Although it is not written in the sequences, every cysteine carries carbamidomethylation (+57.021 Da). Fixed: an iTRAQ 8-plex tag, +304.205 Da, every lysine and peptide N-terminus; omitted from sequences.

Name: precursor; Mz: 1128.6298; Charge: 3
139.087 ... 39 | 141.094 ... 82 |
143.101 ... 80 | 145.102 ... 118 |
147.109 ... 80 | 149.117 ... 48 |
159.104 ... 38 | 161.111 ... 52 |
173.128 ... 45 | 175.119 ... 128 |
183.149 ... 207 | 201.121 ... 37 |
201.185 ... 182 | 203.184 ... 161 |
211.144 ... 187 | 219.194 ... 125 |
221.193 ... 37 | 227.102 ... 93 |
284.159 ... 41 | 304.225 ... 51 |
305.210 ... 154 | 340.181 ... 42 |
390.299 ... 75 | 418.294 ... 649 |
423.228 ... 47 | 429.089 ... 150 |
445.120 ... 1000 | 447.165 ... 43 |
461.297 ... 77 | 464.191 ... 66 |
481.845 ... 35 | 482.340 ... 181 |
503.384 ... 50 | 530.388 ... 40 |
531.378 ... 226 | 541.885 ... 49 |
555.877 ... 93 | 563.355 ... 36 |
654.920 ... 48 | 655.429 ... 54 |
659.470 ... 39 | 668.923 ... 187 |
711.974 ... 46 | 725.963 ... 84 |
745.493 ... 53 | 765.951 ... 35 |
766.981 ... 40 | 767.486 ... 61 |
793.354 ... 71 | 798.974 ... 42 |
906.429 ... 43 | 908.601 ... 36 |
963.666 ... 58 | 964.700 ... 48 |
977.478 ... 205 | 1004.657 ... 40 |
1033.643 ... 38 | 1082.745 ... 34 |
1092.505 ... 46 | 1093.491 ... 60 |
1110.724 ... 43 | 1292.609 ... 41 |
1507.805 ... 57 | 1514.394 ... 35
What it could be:
#1 LIKFPEIM[+15.9949]APLLTSIDAISLECER (99%)
Modifications: oxidation on M8 | Calculated mass: 3382.8705 Da | Precursor error: -0.9 ppm | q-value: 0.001 | Protein: Mevalonate kinase (Mvk, P17256)
Peak identities: 175.119 y(1); 464.191 y(3); 793.354 y(6); 906.429 y(7); 977.478 y(8); 1092.505 y(9); 1292.609 y(11); 418.294 b(1); 531.378 b(2); 963.666 b(3); 482.340 b(3)++; 1110.724 b(4); 555.877 b(4)++; 668.923 b(6)++; 798.974 b(8)++; 447.165 y(3)-NH3; 390.299 a(1); 503.384 a(2); 1082.745 a(4); 340.181 int PEI; 305.210 whole tag; 1093.491 y(9) 13C

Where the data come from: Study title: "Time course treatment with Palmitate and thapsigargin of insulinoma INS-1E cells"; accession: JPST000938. Material from Rattus rattus was analysed. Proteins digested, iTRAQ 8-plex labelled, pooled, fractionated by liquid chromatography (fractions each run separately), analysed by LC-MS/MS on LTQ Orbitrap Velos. Recorded for this sample: material: INS-1E insulinoma cells; strain: INS-1E. Enzyme used for proteolysis: trypsin. The peptide ions were fragmented by HCD; the mass spectrometer was LTQ Orbitrap Velos.